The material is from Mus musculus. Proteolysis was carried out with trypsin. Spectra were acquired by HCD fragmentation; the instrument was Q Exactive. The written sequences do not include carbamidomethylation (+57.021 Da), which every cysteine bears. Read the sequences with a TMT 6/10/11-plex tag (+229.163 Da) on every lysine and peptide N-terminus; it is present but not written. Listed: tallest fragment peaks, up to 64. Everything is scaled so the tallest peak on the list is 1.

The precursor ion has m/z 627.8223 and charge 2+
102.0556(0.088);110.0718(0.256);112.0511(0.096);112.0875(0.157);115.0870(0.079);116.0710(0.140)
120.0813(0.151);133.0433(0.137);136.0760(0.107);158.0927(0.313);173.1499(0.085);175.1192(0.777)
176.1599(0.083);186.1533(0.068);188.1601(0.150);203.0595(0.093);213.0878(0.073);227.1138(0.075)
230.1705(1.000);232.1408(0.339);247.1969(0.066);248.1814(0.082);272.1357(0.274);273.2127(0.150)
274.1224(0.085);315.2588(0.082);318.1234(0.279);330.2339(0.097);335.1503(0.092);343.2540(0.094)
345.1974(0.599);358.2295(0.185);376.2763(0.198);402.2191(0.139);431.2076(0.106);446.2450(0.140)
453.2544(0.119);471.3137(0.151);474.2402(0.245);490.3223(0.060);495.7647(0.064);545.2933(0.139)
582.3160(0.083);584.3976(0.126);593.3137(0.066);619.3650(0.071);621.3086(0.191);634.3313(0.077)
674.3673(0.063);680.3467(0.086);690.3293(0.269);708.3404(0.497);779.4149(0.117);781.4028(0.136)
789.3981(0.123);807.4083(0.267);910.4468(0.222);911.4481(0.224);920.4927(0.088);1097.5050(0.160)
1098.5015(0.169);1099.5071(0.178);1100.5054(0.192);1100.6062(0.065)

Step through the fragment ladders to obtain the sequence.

Precursor m/z 627.8223 at 2+ works out to 1253.630 Da neutral mass.

Start at 19.018 (water plus a proton) and follow the y series from the C-terminus:
y1 175.1192: +156.1014 = R
y2 335.1503: +160.0311 = C(+57.02)
y 634.3313: +299.1810 = a mass that would fit L/I + W
y 781.4028: +147.0715 = F
y 910.4468: +129.0440 = E
Intact peptide (MH+) less the final y ion: 344.19 = D with the terminal +229.16

Beginning at a proton (1.007), read the b ions from the N-terminus:
b1 345.1974: +344.1901 = D with the terminal +229.16
b2 474.2402: +129.0428 = E
b3 621.3086: +147.0684 = F
b4 708.3404: +87.0318 = S
b5 807.4083: +99.0679 = V
b6 920.4927: +113.0844 = L/I
(MH+ - H2O) less the final b ion: 316.13 = a mass that would fit C(+57.02) + R

Match = DEFSVLCR, mass (calc.) = 1253.628 Da. These steps cannot tell L from I.

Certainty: high
Peak labels:
imm(E)	102.06
imm(R-NH3)	112.09
imm(F)	120.08
imm(C(cam))	133.04
y1-NH3+	158.09
y1+	175.12
whole tag	230.17
int LC	274.12
y2-NH3+	318.12
y2+	335.15
b1+	345.20
y3-NH3+	431.21
a2+	446.25
b2+	474.24
a3+	593.31
b3+	621.31
y5+	634.33
a4+	680.35
b4-H2O+	690.33
b4+	708.34
a5+	779.41
y6+	781.40
b5-H2O+	789.40
b5+	807.41
y7+	910.45
y7+ 13C	911.45
b6+	920.49